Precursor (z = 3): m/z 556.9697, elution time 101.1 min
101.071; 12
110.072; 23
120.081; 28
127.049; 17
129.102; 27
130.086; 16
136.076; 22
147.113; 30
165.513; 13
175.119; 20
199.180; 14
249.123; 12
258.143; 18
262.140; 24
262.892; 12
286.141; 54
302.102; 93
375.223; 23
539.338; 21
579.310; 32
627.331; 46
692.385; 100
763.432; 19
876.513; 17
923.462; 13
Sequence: DGLLQEHLALGFLDK (99%)
Modifications: none
Chemical formula: C76H121N19O23
Precursor mass error: -0.6 ppm
Backbone bonds with an ion: 8 of 14
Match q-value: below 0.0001
Annotated peaks: immonium Q at 101.071 | immonium H at 110.072 | immonium F at 120.081 | y1-18 at 129.102 | y1-17 at 130.086 | y1 at 147.113 | a3 at 258.143 | y2 at 262.140 | b3 at 286.141 | y3 at 375.223 | y5 at 579.310 | y11-17^2 at 627.331 | y6 at 692.385 | y7 at 763.432 | y8 at 876.513

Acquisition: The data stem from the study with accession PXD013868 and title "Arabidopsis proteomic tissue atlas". Sample species: Arabidopsis thaliana. Conditions of this sample: strain: Columbia-0; genotype: wild type. The sample was digested using trypsin. These are HCD spectra acquired on Q Exactive HF.